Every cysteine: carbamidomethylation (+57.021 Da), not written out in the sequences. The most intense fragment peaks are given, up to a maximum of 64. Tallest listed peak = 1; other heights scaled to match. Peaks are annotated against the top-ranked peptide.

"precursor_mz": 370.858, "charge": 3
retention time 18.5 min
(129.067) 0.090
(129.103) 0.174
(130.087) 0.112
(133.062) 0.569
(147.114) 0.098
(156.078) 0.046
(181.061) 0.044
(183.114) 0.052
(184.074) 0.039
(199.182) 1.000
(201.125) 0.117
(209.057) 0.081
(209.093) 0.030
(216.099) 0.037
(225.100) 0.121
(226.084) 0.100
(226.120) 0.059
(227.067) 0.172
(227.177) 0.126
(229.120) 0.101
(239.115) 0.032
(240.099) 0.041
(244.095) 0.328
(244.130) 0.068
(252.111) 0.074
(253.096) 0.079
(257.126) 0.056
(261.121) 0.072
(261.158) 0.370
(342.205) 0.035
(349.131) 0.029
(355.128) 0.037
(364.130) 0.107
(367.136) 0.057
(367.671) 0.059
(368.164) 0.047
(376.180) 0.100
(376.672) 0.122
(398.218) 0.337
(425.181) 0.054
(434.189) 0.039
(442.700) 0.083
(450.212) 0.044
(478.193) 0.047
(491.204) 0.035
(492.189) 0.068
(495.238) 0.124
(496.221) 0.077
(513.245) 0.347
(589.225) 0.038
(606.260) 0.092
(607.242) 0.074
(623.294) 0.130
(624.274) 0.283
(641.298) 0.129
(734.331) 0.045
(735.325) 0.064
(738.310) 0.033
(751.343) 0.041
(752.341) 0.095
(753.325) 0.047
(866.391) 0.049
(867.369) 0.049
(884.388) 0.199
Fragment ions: y1 = 147.114 | y2 = 261.158 | y3 = 398.218 | y4 = 513.245 | y4²⁺ = 257.126 | y5 = 641.298 | y7 = 884.388 | y7²⁺ = 442.700 | b2 = 227.177 | b3 = 342.205 | y1-H2O = 129.103 | y1-NH3 = 130.087 | y2-NH3 = 244.130 | y4-H2O = 495.238 | y4-NH3 = 496.221 | y5-NH3 = 624.274 | y6-NH3 = 752.341 | y6-NH3²⁺ = 376.672 | y7-NH3 = 867.369 | y7-NH3²⁺ = 434.189 | a2 = 199.182 | int ID-CO = 201.125 | int DQ-CO = 216.099 | int N(+0.98)H-CO = 225.100 | int ID = 229.120 | int DQ = 244.095 | int HN = 252.111 | int N(+0.98)H = 253.096 | int N(+0.98)HN = 367.136
Assignment: LIDQQN(+0.98)HNK
Confidence: 0.99
PTMs: deamidation on N6 | Calculated mass: 1109.5465 Da | Matched intensity: 64% | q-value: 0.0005

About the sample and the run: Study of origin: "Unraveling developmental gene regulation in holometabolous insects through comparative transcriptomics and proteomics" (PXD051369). Source species: Bombyx mori. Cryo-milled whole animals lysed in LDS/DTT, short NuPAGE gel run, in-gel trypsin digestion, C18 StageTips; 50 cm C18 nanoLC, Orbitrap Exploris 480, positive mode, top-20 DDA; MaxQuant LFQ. Digestion enzyme: trypsin. Instrument and fragmentation method: Orbitrap Exploris 480, HCD.